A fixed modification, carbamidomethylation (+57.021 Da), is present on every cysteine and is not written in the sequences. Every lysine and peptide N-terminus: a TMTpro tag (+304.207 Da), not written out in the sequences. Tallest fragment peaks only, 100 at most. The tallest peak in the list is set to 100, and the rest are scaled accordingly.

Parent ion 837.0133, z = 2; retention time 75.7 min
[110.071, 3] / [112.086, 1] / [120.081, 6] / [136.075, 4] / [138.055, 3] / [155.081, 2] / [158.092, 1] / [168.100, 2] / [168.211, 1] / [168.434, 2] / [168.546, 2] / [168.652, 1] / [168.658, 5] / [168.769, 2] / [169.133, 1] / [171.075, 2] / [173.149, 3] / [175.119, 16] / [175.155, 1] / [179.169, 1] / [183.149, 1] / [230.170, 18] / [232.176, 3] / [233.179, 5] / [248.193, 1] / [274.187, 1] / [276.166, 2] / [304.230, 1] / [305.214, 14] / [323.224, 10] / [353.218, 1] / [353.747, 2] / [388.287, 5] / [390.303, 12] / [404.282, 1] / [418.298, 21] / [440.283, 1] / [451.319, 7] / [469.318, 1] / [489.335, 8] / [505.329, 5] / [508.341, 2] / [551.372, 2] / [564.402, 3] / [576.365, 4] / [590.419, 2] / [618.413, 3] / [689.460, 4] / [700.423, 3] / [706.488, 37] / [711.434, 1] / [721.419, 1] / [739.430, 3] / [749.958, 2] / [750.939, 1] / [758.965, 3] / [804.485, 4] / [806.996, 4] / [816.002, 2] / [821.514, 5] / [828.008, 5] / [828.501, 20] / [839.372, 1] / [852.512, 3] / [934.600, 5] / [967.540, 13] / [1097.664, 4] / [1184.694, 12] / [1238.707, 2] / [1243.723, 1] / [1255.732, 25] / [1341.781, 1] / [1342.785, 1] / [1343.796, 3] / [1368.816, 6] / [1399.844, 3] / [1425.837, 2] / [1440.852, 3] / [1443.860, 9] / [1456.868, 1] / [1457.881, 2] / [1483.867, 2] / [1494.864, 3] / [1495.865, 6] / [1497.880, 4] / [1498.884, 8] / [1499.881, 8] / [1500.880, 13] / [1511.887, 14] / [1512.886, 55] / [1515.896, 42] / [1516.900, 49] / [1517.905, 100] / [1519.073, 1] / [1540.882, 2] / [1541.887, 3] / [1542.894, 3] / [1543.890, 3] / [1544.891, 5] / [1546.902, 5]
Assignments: 175.12 y1 +R, 274.19 y2 +V, 706.49 y3 +K, 821.51 y4 +D, 934.60 y5 +L, 1097.66 y6 +Y, 1184.69 y7 +S, 1255.73 y8 +A, 418.30 b1 +L, 489.34 b2 +A, 576.37 b3 +S, 739.43 b4 +Y, 852.51 b5 +L, 967.54 b6 +D, 1399.84 b7 +K, 700.42 b7^2, 749.96 b8^2 +V, 158.09 y1-17, 689.46 y3-17, 804.49 y4-17, 1238.71 y8-17, 721.42 b4-18, 390.30 a1, 711.43 a4, 828.01 precursor-18^2, 828.50 precursor-17^2, 112.09 imm. R-17, 136.08 imm. Y, 305.21 intact tag
Putative IDs:
  LASYLDKVR (99%)
PTMs: only the fixed ones | Monoisotopic mass: 1672.0169 Da | Error: -2.9 ppm | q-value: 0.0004 | Measured neutral mass: 1672.012 Da

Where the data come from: The sample comes from Homo sapiens. The proteins were cleaved with trypsin. Spectra were acquired by HCD fragmentation; the instrument was Orbitrap Exploris 480.